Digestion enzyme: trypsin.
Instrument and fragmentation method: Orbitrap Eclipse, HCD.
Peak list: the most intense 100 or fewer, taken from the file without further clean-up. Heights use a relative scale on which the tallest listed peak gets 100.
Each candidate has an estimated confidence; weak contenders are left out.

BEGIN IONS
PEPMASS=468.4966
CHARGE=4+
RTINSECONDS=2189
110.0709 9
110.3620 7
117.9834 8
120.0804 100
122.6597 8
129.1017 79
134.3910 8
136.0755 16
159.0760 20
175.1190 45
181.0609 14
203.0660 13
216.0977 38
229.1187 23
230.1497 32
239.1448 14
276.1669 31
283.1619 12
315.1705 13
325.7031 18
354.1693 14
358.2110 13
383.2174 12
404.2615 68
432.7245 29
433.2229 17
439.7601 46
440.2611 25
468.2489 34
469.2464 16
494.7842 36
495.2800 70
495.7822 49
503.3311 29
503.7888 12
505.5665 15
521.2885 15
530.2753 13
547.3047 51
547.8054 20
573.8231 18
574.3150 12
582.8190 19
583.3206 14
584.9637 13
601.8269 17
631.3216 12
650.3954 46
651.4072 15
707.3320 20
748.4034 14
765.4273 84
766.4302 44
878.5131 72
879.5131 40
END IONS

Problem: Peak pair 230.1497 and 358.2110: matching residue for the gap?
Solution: The difference is 128.0613, which corresponds to glutamine (Q), residue mass 128.0586.

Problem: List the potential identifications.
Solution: TKQFSDASQLDFVKTR
Chance of being right: 0.99

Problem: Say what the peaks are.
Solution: y1 175.1190 | y2 276.1669 | y3 404.2615 | y4 503.3311 | y5 650.3954 | y5++ 325.7031 | y6 765.4273 | y6++ 383.2174 | y7 878.5131 | y7++ 439.7601 | y8++ 503.7888 | y9++ 547.3047 | y10++ 582.8190 | b2 230.1497 | b3 358.2110 | b6 707.3320 | b6++ 354.1693 | y6-NH3 748.4034 | y8-H2O++ 494.7842 | y8-NH3++ 495.2800 | y10-H2O++ 573.8231 | y10-NH3++ 574.3150 | AS internal 159.0760 | SD internal 203.0660 | SQ internal 216.0977 | LD internal 229.1187 | immonium F 120.0804 | y7++ 13C 440.2611 | y8-NH3++ 13C 495.7822 | y9++ 13C 547.8054 | y10++ 13C 583.3206 | y6 13C 766.4302 | y7 13C 879.5131

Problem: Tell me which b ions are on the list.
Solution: b2, b3 and b6.

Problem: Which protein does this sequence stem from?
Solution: Partitioning defective 3 homolog (PARD3, Q8TEW0), residues 833 to 848.

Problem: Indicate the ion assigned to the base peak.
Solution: The ion observed at m/z 120.0804 is immonium F. It represents the immonium ion of phenylalanine.

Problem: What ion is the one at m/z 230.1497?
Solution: At m/z 230.1497: b2, corresponding to the first 2 residues (TK), charge 1+.